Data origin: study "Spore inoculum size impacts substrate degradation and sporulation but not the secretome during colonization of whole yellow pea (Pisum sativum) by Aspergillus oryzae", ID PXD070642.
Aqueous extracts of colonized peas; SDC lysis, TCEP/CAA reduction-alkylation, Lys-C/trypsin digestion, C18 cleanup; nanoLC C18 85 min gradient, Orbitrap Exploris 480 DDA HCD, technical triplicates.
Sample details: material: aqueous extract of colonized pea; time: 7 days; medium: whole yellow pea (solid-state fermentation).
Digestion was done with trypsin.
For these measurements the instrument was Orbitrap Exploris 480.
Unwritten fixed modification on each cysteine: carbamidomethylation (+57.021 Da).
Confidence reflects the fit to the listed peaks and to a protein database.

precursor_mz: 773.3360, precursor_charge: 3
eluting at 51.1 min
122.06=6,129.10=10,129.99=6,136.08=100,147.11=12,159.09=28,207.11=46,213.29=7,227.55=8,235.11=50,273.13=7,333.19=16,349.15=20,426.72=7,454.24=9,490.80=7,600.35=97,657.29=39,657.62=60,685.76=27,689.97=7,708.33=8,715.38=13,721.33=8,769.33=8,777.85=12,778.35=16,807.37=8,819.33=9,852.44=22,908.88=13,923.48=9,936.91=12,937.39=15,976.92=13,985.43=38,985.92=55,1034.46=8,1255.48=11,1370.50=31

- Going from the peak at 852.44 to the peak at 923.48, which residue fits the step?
  The residue mass of alanine (A) is 71.04, which matches the gap of 71.04.

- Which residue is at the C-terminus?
  Residue: lysine (K).

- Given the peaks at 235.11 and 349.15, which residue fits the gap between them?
  Gap: 114.04 | Match: asparagine (N) | Residue mass: 114.04

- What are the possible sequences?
  YANPGTCNGNCWAHDPGLWK, high, 99%

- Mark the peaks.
  imm. Y 136.08, y5 600.35, y17+++ 13C 657.62, b2 235.11, a2 207.11, y17+++ 657.29, y17++ 985.43, imm. W 159.09, y7 852.44, b3 349.15, y2 333.19, y13++ 13C 778.35, y17-NH3++ 976.92, y6 715.38, y1 147.11, y13++ 777.85, y16++ 936.91, y1-H2O 129.10, y8 923.48, internal PGLW 454.24, y13-NH3++ 769.33, y7++ 426.72